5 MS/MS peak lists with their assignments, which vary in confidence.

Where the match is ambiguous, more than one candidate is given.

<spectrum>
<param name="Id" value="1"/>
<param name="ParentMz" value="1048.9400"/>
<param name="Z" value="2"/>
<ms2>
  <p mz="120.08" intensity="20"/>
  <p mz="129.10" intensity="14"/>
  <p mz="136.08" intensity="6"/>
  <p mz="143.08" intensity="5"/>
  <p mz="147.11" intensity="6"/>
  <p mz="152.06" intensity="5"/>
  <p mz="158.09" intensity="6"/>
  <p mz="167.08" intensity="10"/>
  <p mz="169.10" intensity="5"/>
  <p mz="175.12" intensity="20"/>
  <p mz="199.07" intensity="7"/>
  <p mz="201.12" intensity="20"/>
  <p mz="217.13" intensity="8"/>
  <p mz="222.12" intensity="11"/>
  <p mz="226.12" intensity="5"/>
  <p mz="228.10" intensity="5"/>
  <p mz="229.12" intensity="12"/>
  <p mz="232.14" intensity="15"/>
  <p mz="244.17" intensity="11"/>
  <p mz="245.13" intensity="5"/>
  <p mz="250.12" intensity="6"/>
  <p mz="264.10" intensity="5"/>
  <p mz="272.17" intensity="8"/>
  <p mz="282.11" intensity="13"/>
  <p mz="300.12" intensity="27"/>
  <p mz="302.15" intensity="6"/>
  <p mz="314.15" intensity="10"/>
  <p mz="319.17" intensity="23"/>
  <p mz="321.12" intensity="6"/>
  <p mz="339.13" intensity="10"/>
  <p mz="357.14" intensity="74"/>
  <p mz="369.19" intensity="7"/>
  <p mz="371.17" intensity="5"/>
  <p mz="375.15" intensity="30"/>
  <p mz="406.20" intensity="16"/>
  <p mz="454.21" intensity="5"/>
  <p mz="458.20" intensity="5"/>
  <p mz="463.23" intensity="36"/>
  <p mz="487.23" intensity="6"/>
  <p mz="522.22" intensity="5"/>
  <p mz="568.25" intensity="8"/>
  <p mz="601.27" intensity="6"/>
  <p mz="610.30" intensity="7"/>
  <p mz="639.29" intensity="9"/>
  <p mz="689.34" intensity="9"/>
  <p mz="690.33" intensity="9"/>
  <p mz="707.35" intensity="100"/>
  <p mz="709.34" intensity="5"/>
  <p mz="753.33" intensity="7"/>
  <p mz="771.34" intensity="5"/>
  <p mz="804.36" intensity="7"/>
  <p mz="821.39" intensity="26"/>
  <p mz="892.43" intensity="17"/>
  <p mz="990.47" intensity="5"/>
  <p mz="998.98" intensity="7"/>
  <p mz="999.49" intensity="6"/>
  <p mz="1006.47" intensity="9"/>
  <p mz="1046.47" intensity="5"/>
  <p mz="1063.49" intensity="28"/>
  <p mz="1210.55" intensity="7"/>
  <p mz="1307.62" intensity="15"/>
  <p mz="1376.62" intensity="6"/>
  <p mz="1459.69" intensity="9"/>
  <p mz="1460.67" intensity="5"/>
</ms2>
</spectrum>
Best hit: [+42.0106]-SSTGFTS[+79.9663]PFGNANPFGSSGR, fairly confident
Formula: C87H126N25O34P; Share of listed intensity explained: 66%; Source protein: cAMP-dependent protein kinase regulatory subunit (mcb, Q01386); Residues the ladder does not order: S1-G4, T6-S7, P8-F9
What each peak is:
120.08: immonium F
158.09: y1-NH3
175.12: y1
199.07: b2-H2O
217.13: int PF-CO
232.14: y2
245.13: int PF
300.12: b3-H2O
302.15: y3-NH3
319.17: y3
357.14: b4-H2O
375.15: b4
406.20: y4
463.23: y5
487.23: int PFGNA
522.22: b5
601.27: int PFGNAN
610.30: y6
689.34: y7-H2O
690.33: y7-NH3
707.35: y7
804.36: y8-NH3
821.39: y8
892.43: y9
1006.47: y10
1046.47: y11-NH3
1063.49: y11
1307.62: y13

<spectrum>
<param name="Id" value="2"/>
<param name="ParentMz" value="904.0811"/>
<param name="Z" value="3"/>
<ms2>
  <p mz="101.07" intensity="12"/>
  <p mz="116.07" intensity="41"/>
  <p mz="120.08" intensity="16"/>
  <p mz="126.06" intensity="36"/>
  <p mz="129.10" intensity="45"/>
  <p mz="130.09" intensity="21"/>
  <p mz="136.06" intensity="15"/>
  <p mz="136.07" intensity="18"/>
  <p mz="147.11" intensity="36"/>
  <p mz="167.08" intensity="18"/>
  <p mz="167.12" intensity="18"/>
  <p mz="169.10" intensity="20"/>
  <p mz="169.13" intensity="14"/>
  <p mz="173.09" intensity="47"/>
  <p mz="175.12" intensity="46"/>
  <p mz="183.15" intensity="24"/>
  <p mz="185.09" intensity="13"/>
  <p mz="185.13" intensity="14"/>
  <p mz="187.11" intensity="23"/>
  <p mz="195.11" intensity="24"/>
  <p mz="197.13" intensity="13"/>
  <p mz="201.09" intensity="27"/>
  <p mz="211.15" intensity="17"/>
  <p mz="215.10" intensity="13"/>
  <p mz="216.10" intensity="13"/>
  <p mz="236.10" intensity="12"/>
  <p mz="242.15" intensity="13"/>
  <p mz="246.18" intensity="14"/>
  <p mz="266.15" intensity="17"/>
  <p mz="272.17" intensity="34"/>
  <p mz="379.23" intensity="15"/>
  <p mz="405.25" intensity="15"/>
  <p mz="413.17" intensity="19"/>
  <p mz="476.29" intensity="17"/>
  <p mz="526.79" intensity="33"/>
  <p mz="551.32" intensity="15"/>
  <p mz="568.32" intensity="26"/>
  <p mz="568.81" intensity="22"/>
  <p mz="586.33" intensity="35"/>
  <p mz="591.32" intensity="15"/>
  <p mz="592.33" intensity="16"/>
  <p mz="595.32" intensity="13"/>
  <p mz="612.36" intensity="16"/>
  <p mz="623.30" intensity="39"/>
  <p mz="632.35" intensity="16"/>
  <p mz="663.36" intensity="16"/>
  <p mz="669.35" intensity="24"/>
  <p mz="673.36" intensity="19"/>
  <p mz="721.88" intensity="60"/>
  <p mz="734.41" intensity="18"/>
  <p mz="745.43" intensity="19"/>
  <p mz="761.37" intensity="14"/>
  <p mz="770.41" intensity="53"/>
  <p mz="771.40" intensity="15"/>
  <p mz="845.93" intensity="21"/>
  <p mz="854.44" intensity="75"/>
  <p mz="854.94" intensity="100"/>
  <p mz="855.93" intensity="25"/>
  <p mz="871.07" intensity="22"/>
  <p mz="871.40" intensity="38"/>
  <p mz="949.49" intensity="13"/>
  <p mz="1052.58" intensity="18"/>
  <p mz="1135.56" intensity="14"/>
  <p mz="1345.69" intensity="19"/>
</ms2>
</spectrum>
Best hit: DVDT[+79.9663]PLSS[+79.9663]PVPPPLADNTAASASTVK, leaning; or DVDT[+79.9663]PLS[+79.9663]SPVPPPLADNTAASASTVK, doubtful
The fragments leave the site open.
Source protein: histidine kinase (NCU01823, Q7RWB9)
What each peak is, assuming the first:
129.10: y1-H2O
130.09: y1-NH3
147.11: y1
187.11: a2
215.10: b2
246.18: y2
379.23: int PPLA
405.25: int PPPL
413.17: b4-H3PO4
476.29: int PPPLA
591.32: int PPPLAD
592.33: y6
623.30: b6-H3PO4
663.36: y7
673.36: y14^2
721.88: y15^2
734.41: y8
770.41: y16^2
949.49: y10
1135.56: y12
1345.69: y14

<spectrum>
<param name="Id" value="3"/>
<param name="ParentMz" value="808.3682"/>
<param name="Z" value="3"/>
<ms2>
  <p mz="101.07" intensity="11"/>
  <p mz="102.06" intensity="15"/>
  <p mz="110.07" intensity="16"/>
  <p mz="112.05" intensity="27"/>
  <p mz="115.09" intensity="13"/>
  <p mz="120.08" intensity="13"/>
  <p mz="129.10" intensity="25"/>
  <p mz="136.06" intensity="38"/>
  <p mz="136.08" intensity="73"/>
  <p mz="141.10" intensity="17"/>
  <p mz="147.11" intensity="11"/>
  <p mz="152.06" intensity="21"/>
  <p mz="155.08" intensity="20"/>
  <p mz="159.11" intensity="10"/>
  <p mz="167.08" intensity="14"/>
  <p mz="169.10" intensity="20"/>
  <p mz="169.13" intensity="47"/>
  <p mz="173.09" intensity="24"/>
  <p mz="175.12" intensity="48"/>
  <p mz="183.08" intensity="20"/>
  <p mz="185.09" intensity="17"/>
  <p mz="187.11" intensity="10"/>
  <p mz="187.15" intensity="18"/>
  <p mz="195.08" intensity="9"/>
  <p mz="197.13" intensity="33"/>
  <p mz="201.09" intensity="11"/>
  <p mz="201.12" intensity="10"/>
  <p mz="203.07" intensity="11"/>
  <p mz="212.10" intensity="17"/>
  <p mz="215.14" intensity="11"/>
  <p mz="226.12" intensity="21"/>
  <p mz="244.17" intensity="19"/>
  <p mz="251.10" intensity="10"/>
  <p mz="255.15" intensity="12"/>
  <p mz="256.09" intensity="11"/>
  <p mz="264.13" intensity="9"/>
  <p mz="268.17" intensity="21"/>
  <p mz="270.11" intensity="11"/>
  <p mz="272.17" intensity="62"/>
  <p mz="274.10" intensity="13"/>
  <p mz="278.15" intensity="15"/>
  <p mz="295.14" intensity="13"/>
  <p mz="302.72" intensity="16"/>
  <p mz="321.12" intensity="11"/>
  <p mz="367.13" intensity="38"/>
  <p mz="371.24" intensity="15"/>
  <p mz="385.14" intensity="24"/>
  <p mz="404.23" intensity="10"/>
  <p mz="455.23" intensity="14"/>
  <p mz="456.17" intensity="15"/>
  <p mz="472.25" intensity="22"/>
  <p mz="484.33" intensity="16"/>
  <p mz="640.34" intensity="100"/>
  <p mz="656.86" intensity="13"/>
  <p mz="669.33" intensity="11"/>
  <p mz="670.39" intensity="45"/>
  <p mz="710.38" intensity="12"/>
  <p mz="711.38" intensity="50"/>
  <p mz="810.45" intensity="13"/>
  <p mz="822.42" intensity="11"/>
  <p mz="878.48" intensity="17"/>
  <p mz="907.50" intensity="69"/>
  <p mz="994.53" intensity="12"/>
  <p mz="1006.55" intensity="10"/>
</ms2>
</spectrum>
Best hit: NPS[+79.9663]SQSLNSVGDYSPVAPAPAER, doubtful; or NPSSQS[+79.9663]LNSVGDYSPVAPAPAER, doubtful; or NPSS[+79.9663]QSLNSVGDYSPVAPAPAER, doubtful; or NPSSQSLNS[+79.9663]VGDYSPVAPAPAER, doubtful
The fragments leave the site open.
What each peak is, assuming the first:
101.07: immonium Q
102.06: immonium E
136.08: immonium Y
175.12: y1
195.08: b2-NH3
212.10: b2
268.17: int PVA
455.23: y4-NH3
472.25: y4
640.34: y6
711.38: y7
810.45: y8
907.50: y9
994.53: y10

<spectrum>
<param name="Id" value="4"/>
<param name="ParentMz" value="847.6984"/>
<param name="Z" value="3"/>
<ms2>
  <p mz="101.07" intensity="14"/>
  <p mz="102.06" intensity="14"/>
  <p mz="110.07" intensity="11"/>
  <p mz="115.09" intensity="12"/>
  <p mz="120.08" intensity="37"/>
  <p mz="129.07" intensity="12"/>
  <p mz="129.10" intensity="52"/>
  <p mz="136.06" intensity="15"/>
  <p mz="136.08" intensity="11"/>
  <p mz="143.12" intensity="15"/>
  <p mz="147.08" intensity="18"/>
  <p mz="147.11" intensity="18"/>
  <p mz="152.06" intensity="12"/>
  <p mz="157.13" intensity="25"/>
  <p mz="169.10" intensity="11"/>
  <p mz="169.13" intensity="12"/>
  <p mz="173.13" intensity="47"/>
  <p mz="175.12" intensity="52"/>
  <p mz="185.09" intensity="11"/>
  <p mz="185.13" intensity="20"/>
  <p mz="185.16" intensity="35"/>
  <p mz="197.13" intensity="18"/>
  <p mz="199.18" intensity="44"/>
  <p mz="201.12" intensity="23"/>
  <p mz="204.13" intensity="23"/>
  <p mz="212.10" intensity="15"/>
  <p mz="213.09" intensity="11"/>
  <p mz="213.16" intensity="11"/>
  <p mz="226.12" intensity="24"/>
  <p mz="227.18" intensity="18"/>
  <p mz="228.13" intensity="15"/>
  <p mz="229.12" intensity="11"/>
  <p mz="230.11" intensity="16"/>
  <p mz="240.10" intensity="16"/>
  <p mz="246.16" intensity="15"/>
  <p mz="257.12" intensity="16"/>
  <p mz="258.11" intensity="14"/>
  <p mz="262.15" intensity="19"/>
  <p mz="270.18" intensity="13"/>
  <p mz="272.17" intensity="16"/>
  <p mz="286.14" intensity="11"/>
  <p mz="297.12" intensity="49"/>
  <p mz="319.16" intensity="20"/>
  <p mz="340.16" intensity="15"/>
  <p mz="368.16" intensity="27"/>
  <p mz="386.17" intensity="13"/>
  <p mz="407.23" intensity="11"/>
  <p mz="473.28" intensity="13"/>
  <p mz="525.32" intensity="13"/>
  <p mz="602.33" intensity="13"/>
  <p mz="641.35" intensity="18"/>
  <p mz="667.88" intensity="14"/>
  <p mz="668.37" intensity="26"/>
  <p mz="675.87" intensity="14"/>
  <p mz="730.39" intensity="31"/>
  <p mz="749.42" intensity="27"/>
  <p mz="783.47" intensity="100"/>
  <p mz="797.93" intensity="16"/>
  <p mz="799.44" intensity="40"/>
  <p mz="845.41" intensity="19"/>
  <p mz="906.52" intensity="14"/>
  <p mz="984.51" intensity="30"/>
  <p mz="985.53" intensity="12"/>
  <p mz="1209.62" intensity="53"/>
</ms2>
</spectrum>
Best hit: ILEDGTEELGDLS[+79.9663]DEDGAENLAR, fairly confident
Formula: C100H162N27O48P; Share of listed intensity explained: 16%; Source protein: Dynactin subunit (NCU16400, V5IQ39); Residues the ladder does not order: E3-E15, G17-A18, N20-L21
What each peak is:
102.06: immonium E
175.12: y1
199.18: a2
227.18: b2
246.16: y2
473.28: y4
602.33: y5
730.39: y7
845.41: y8

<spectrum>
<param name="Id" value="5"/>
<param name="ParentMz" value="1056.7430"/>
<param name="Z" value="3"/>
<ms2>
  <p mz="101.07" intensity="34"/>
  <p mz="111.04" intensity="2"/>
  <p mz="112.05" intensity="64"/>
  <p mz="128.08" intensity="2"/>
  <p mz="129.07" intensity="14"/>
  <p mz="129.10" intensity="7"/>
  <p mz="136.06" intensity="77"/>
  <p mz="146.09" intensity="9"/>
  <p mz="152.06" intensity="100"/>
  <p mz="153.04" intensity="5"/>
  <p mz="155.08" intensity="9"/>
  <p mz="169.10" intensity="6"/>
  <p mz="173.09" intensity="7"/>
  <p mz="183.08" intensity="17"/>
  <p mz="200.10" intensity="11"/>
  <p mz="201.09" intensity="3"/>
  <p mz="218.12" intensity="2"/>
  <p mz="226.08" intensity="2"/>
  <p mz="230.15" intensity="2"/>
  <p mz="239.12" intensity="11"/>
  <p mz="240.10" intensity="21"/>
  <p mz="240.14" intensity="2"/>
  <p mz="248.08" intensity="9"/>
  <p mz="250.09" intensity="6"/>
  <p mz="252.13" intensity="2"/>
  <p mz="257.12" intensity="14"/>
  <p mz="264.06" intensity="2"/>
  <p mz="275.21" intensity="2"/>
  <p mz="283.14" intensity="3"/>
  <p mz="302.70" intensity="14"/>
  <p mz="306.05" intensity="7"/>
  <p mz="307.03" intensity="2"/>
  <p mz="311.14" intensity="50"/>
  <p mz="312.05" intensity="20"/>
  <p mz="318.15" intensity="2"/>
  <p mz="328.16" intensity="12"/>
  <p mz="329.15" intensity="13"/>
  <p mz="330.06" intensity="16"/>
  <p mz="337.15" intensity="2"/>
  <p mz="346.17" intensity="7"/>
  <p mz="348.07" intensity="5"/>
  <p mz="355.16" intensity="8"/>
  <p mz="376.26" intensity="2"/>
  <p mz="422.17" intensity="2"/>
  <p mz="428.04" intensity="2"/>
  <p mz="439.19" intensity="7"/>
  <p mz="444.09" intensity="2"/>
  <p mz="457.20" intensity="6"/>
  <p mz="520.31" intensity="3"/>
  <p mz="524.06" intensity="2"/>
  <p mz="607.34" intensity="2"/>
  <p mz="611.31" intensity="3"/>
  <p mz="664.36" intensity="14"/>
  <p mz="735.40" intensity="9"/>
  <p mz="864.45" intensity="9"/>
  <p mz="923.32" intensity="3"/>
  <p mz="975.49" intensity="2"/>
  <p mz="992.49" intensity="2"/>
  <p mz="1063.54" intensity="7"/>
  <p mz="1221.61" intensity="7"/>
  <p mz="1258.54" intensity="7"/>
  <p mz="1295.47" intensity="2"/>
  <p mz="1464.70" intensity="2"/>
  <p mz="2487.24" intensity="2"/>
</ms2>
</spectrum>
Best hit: EAQQPAADES[+79.9663]GS[+79.9663]EDEGADGTAQEAGSGSTKK, fairly confident
Formula: C117H188N36O63P2; Share of listed intensity explained: 32%; Source protein: Glycylpeptide N-tetradecanoyltransferase (gtt-1, Q7S3C8); Residues the ladder does not order: E1-A2, P5-E15, G16-D18, G19-T20, A21-Q22, G27-S28
What each peak is:
101.07: immonium Q
129.10: y1-H2O
173.09: a2
183.08: b2-H2O
201.09: b2
240.14: int PAA
275.21: y2
311.14: b3-H2O
328.16: int AQQ
329.15: b3
355.16: int PAAD
376.26: y3
439.19: b4-H2O
457.20: b4
520.31: y5
607.34: y6
611.31: y13^2
664.36: y7
735.40: y8
864.45: y9
1063.54: y11
1221.61: y13
1464.70: y16

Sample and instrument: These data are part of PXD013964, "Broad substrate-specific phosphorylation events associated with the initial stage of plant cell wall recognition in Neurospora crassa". This one is from Neurospora crassa. Digestion of the proteins employed trypsin. For these measurements the instrument was Q Exactive.